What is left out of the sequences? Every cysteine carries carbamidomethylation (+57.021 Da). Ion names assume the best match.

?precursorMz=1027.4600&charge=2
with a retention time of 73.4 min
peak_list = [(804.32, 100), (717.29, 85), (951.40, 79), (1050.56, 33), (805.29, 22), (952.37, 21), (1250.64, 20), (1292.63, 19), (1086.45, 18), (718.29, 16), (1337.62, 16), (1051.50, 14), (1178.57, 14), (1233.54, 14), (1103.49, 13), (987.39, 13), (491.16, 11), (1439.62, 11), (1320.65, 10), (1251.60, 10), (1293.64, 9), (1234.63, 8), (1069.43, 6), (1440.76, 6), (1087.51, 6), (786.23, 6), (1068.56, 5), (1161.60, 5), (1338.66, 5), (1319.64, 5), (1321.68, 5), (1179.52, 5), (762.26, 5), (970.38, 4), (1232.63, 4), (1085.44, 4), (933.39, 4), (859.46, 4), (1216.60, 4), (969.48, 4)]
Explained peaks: y(4) at 491.16, y(6) +PE at 717.29, y(7) +S at 804.32, y(8) +F at 951.40, y(9) +V at 1050.56, y(10) +Q at 1178.57, y(11) +N at 1292.63, y(12) +F at 1439.62, b(6) at 762.26, b(9) +NQV at 1103.49, b(10) +F at 1250.64, b(11) +S at 1337.62, y(8)-H2O at 933.39, y(10)-NH3 at 1161.60, b(7)-NH3 at 859.46, b(8)-NH3 at 987.39, b(9)-H2O at 1085.44, b(9)-NH3 at 1086.45, b(10)-H2O at 1232.63, b(10)-NH3 at 1233.54, b(11)-H2O at 1319.64, b(11)-NH3 at 1320.65, y(6) iso1 at 718.29, y(7) iso1 at 805.29, y(8) iso1 at 952.37, y(9) iso1 at 1051.50, b(9)-NH3 iso1 at 1087.51, y(10) iso1 at 1179.52, b(10)-NH3 iso1 at 1234.63, b(10) iso1 at 1251.60, y(11) iso1 at 1293.64, b(11)-NH3 iso1 at 1321.68, b(11) iso1 at 1338.66, y(12) iso1 at 1440.76
Interpretation: LENEEFNQVFSPESNDR
Confidence in the match: 99%
Other contenders: none
Modified residues: none | Molecular formula: C87H128N24O34 | Monoisotopic mass: 2052.9025 Da | Matched intensity: 95% | Bond coverage: 8 of 16 | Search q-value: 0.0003 | Protein: DUF3137 domain-containing protein (mhp346, Q600V8) | Position in protein: 251-267 | Residues whose order the peaks leave open: L1-E5, P12-E13, S14-R17

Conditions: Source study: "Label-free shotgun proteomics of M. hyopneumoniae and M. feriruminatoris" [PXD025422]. The study covers Mesomycoplasma hyopneumoniae 232 and Mycoplasma feriruminatoris. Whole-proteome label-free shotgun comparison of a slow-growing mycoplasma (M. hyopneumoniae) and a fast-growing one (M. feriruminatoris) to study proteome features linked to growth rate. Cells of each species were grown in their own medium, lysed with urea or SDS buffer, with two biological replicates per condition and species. The sample: strain: 232; material: cells; medium: Hayflick medium without glucose with 0.5% sodium pyruvate; time: 48 h growth. For digestion, trypsin was used. Fragment spectra were generated by CID and measured on LTQ Orbitrap Velos. The fragment scans are low resolution (about ±0.5 m/z).